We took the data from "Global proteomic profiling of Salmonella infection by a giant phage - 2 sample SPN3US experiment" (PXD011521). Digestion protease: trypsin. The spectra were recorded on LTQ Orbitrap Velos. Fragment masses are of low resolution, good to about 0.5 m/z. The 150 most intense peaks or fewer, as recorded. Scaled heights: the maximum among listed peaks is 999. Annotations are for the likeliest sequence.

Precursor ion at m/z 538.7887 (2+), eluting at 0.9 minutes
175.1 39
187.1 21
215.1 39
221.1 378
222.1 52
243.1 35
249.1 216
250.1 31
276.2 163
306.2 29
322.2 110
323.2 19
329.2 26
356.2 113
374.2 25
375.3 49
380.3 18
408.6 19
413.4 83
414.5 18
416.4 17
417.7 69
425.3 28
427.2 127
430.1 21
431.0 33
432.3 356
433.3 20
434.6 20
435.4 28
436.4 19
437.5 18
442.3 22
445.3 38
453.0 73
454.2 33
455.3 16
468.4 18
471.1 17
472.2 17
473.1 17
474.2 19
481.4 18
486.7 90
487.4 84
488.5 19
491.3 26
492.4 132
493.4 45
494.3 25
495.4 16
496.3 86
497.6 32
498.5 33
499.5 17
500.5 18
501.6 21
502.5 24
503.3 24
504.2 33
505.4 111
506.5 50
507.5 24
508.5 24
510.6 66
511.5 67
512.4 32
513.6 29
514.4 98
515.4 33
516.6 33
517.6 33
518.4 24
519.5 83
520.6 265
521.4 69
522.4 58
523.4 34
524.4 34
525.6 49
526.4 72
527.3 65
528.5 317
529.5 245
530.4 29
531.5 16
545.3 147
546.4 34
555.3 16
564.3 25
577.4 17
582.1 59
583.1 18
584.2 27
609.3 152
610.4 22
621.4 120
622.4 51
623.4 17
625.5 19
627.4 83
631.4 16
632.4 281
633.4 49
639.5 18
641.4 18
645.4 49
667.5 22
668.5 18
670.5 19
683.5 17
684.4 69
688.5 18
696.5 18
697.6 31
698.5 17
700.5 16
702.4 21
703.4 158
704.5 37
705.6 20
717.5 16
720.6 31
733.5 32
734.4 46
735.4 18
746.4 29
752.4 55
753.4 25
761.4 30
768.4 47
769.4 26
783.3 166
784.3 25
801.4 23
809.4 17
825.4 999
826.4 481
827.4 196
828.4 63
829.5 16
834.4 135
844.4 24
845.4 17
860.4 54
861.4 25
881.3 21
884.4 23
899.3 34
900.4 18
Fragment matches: 175.1 is y1, 276.2 is y2, 375.3 is y3, 432.3 is y4, 545.3 is y5, 632.4 is y6, 703.4 is y7, 834.4 is y8, 243.1 is b2, 374.2 is b3, 445.3 is b4, 645.4 is b6, 702.4 is b7, 801.4 is b8, 356.2 is b3-H2O, 427.2 is b4-H2O, 627.4 is b6-H2O, 684.4 is b7-H2O, 433.3 is y4 13C, 546.4 is y5 13C, 633.4 is y6 13C, 704.5 is y7 13C
Leading candidate: ELMASLGVTR, probability 99%
Mods: none | Molecular formula: C45H81N13O15S | Calculated monoisotopic mass: 1075.5696 Da | Precursor neutral mass: 1075.563 Da